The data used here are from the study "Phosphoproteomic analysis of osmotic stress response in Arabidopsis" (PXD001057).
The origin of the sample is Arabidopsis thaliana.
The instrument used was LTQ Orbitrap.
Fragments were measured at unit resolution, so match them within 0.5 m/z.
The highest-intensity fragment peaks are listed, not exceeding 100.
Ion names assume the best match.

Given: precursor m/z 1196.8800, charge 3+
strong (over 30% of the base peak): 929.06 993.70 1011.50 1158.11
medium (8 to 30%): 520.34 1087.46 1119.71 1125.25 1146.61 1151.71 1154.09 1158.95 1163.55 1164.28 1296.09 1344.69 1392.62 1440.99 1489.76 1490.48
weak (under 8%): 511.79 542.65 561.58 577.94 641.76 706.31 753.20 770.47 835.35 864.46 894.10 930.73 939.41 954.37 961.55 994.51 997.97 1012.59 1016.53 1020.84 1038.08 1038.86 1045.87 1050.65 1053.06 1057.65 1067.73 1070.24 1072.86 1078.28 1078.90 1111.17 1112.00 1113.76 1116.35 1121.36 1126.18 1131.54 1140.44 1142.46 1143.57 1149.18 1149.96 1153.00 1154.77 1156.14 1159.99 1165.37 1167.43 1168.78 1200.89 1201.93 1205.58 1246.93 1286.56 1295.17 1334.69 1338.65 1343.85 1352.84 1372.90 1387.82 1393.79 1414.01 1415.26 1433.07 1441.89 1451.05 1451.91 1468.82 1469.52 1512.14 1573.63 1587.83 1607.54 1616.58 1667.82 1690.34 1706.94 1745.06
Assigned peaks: nothing assigned
Possible peptides: unidentified